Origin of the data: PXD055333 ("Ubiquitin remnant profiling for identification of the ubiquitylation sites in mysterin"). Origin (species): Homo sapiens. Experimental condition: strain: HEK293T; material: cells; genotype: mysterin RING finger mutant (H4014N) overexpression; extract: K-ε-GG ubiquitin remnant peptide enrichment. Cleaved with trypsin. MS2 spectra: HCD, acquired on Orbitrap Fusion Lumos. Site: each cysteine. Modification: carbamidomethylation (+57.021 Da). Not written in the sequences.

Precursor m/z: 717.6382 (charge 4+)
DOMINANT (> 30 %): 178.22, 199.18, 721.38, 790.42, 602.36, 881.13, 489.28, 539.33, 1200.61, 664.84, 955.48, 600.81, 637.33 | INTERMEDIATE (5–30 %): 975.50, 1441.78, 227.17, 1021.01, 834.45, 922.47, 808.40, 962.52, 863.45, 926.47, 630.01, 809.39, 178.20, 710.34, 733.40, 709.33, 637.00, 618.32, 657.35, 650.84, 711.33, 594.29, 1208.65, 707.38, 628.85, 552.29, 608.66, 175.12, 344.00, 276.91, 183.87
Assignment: LIPESSGK[GG]IHQHILPQGQGMLSGIGR, probable
Formula: C124H207N39O37S
Monoisotopic mass: 2866.5236 Da
Intensity explained: 51%
Cleavages seen: 11 of 25
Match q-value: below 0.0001
Protein: Nuclear pore complex protein Nup133 (NUP133, Q8WUM0)
Organism: Homo sapiens
Observed mass: 2866.524 Da
Peak identities: 175.12 -> y1 | 199.18 -> a2 | 227.17 -> b2 | 489.28 -> y5 | 552.29 -> y11^2+ | 600.81 -> y12^2+ | 602.36 -> y6 | 657.35 -> y13^2+ | 721.38 -> b12^2+ | 733.40 -> y7 | 790.42 -> y8 | 834.45 -> b14^2+ | 881.13 -> y24^3+ | 962.52 -> y18-H2O^2+ | 975.50 -> y10 | 1200.61 -> y12 | 1441.78 -> b12